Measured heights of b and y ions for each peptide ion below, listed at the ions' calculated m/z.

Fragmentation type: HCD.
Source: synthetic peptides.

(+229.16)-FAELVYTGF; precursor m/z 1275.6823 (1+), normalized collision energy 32
377.239 : 22% <b1> / 448.276 : 20% <b2> / 577.318 : 92% <b3> / 690.402 : 100% <b4> / 789.471 : 72% <b5> / 952.534 : 17% <b6> / 1053.582 : 7% <b7> / 1110.603 : 2% <b8>

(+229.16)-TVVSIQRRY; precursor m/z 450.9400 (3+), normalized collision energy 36
182.081 : 3% <y1> / 247.645 : 1% <y3²⁺> / 331.218 : 34% <b1> / 338.182 : 7% <y2> / 368.217 : 2% <y5²⁺> / 411.733 : 2% <y6²⁺> / 430.286 : 100% <b2> / 461.267 : 5% <y7²⁺> / 507.319 : 8% <b7²⁺> / 510.801 : 11% <y8²⁺>
529.355 : 46% <b3> / 616.387 : 52% <b4> / 622.342 : 2% <y4> / 729.471 : 3% <b5> / 735.426 : 1% <y5> / 822.458 : 5% <y6> / 857.529 : 2% <b6> / 921.526 : 2% <y7> / 1020.595 : 2% <y8>

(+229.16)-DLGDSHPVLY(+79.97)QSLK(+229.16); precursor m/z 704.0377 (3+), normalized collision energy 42
345.197 : 32% <b1> / 376.276 : 86% <y1> / 427.714 : 42% <b6²⁺> / 458.281 : 13% <b2> / 476.240 : 8% <b7²⁺> / 489.360 : 28% <y2> / 515.303 : 9% <b3> / 525.775 : 12% <b8²⁺> / 576.392 : 44% <y3> / 582.317 : 3% <b9²⁺>
628.846 : 2% <y8²⁺> / 630.330 : 100% <b4> / 717.362 : 79% <b5> / 854.421 : 22% <b6> / 947.480 : 11% <y5> / 1060.564 : 10% <y6> / 1159.633 : 3% <y7> / 1256.685 : 2% <y8>

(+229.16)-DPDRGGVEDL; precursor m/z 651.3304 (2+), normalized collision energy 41
132.102 : 10% <y1> / 247.129 : 8% <y2> / 345.197 : 100% <b1> / 385.703 : 2% <b5²⁺> / 414.214 : 5% <b6²⁺> / 442.250 : 3% <b2> / 463.748 : 3% <b7²⁺> / 528.270 : 16% <b8²⁺> / 557.277 : 25% <b3> / 585.783 : 25% <b9²⁺>
745.384 : 18% <y7> / 860.411 : 1% <y8> / 957.464 : 58% <y9>

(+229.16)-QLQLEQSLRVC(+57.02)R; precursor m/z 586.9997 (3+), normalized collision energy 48
175.119 : 36% <y1> / 335.150 : 12% <y2> / 358.229 : 100% <b1> / 395.721 : 2% <y6²⁺> / 434.218 : 16% <y3> / 459.751 : 5% <y7²⁺> / 471.313 : 52% <b2> / 580.814 : 2% <y9²⁺> / 599.371 : 39% <b3> / 644.843 : 1% <y10²⁺>
701.385 : 2% <y11²⁺> / 712.456 : 7% <b4> / 841.498 : 4% <b5>

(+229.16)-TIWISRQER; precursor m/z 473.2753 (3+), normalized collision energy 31
175.119 : 96% <y1> / 294.664 : 4% <y4²⁺> / 304.162 : 7% <y2> / 331.218 : 19% <b1> / 338.180 : 7% <y5²⁺> / 394.722 : 4% <y6²⁺> / 432.220 : 24% <y3> / 444.302 : 98% <b2> / 487.762 : 10% <y7²⁺> / 493.803 : 20% <b6²⁺>
544.304 : 15% <y8²⁺> / 557.832 : 9% <b7²⁺> / 622.353 : 79% <b8²⁺> / 630.381 : 100% <b3> / 675.353 : 4% <y5> / 743.465 : 13% <b4> / 788.437 : 2% <y6> / 830.497 : 3% <b5> / 1087.601 : 3% <y8>

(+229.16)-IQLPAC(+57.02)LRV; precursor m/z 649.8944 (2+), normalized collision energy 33
118.086 : 1% <y1> / 274.187 : 6% <y2> / 343.254 : 100% <b1> / 387.271 : 7% <y3> / 471.313 : 74% <b2> / 547.302 : 3% <y4> / 584.397 : 97% <b3> / 591.355 : 60% <b8²⁺> / 618.339 : 3% <y5> / 681.450 : 3% <b4>
715.392 : 68% <y6> / 752.487 : 30% <b5> / 828.476 : 22% <y7> / 912.517 : 20% <b6> / 956.535 : 53% <y8> / 1025.602 : 8% <b7>

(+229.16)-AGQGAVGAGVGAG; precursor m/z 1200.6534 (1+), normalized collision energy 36
204.098 : 2% <y3> / 301.207 : 26% <b1> / 303.166 : 1% <y4> / 358.229 : 21% <b2> / 486.287 : 37% <b3> / 488.246 : 1% <y7> / 543.309 : 55% <b4> / 614.346 : 100% <b5> / 713.414 : 38% <b6> / 770.436 : 36% <b7>
841.473 : 21% <b8> / 898.494 : 28% <b9> / 997.563 : 7% <b10> / 1054.584 : 6% <b11> / 1125.621 : 2% <b12>

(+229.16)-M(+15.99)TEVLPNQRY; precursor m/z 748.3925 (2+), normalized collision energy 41
182.081 : 7% <y1> / 338.182 : 15% <y2> / 377.206 : 11% <b1> / 466.241 : 15% <y3> / 478.253 : 5% <b2> / 580.284 : 6% <y4> / 607.296 : 29% <b3> / 657.856 : 2% <b9²⁺> / 677.337 : 63% <y5> / 706.364 : 27% <b4>
790.421 : 22% <y6> / 819.448 : 12% <b5> / 889.489 : 33% <y7> / 1018.532 : 100% <y8> / 1119.579 : 34% <y9> / 1158.603 : 3% <b8>

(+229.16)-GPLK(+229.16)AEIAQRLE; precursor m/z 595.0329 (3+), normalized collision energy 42
148.060 : 14% <y1> / 261.145 : 6% <y2> / 287.192 : 21% <b1> / 417.246 : 10% <y3> / 427.797 : 15% <b4²⁺> / 463.315 : 15% <b5²⁺> / 497.328 : 14% <b3> / 527.837 : 100% <b6²⁺> / 584.379 : 43% <b7²⁺> / 616.341 : 19% <y5>
619.897 : 34% <b8²⁺> / 643.885 : 5% <y9²⁺> / 683.927 : 33% <b9²⁺> / 729.425 : 32% <y6> / 748.954 : 37% <y11²⁺> / 858.468 : 14% <y7> / 929.505 : 31% <y8> / 1054.666 : 5% <b6> / 1399.847 : 5% <y10>

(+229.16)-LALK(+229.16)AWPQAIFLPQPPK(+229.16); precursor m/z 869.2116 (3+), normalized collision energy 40
237.168 : 3% <y2²⁺> / 285.694 : 10% <y3²⁺> / 343.254 : 9% <b1> / 376.276 : 59% <y1> / 414.291 : 8% <b2> / 442.820 : 11% <b4²⁺> / 473.328 : 38% <y2> / 478.339 : 24% <b5²⁺> / 527.375 : 7% <b3> / 570.381 : 100% <y3>
571.379 : 67% <b6²⁺> / 619.905 : 3% <b7²⁺> / 683.934 : 54% <b8²⁺> / 698.440 : 2% <y4> / 719.453 : 57% <b9²⁺> / 775.995 : 23% <b10²⁺> / 795.493 : 17% <y5> / 849.529 : 6% <b11²⁺> / 884.633 : 15% <b4> / 908.577 : 2% <y6>
955.670 : 20% <b5> / 1055.645 : 1% <y7> / 1141.750 : 17% <b6> / 1366.861 : 2% <b8> / 1437.898 : 3% <b9> / 1550.982 : 1% <b10>

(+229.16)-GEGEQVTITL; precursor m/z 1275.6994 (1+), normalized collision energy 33
233.150 : 1% <y2> / 287.192 : 6% <b1> / 416.234 : 23% <b2> / 473.256 : 8% <b3> / 602.298 : 49% <b4> / 730.357 : 100% <b5> / 829.425 : 79% <b6> / 930.473 : 90% <b7> / 1043.557 : 45% <b8> / 1144.605 : 24% <b9>

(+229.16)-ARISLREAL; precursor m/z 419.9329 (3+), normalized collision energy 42
132.102 : 76% <y1> / 203.139 : 18% <y2> / 229.158 : 74% <b2²⁺> / 285.700 : 6% <b3²⁺> / 301.207 : 54% <b1> / 329.216 : 56% <b4²⁺> / 385.758 : 38% <b5²⁺> / 457.308 : 4% <b2> / 463.809 : 7% <b6²⁺> / 488.283 : 44% <y4>
601.367 : 25% <y5> / 657.424 : 6% <b4> / 688.399 : 100% <y6> / 770.509 : 15% <b5> / 801.483 : 32% <y7>